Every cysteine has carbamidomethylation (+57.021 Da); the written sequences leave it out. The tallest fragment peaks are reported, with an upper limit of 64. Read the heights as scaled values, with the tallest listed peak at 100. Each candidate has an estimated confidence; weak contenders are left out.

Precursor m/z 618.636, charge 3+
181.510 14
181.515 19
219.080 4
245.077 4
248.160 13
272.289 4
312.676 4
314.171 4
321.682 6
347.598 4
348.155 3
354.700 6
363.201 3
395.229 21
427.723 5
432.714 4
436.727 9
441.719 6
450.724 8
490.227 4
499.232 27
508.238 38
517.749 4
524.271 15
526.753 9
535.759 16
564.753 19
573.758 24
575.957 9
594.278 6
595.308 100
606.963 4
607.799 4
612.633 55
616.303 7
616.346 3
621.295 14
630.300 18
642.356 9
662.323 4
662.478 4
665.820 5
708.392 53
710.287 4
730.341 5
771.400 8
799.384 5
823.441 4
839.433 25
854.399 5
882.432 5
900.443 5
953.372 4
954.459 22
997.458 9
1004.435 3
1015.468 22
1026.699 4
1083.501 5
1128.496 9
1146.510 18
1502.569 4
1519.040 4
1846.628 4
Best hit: EKRLDEEDMIAEFTK (very high)
Elemental formula: C79H128N20O29S
Calculated mass: 1852.8877 Da
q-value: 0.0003
Identified fragments: 248.16 [y2]; 395.23 [y3]; 524.27 [y4]; 595.31 [y5]; 708.39 [y6]; 354.70 [y6^2+]; 839.43 [y7]; 954.46 [y8]; 1083.50 [y9]; 642.36 [b5]; 321.68 [b5^2+]; 771.40 [b6]; 900.44 [b7]; 450.72 [b7^2+]; 1015.47 [b8]; 508.24 [b8^2+]; 1146.51 [b9]; 573.76 [b9^2+]; 630.30 [b10^2+]; 665.82 [b11^2+]; 730.34 [b12^2+]; 854.40 [b14^2+]; 312.68 [b5-18^2+]; 882.43 [b7-18]; 441.72 [b7-18^2+]; 997.46 [b8-18]; 499.23 [b8-18^2+]; 1128.50 [b9-18]; 564.75 [b9-18^2+]; 621.30 [b10-18^2+]; 612.63 [precursor-18^3+]; 245.08 [DE internal]; 314.17 [IAE internal]; 348.16 [AEF internal]

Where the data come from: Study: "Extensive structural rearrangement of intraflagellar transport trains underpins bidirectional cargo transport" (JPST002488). The biological material was derived from Chlamydomonas reinhardtii. Sample details: strain: CC-4422 (dhc1b-3, mt+); genotype: dhc1b-3 temperature-sensitive dynein-2 heavy chain mutant; material: cilia; treatment: 34 °C for 10 hours, in situ DSSO cross-linking; medium: Tris-acetate-phosphate (TAP); extract: DSSO cross-linked peptides, size exclusion chromatography fraction; fraction: SEC B12. Enzyme used for proteolysis: trypsin. Data acquired on Orbitrap Eclipse.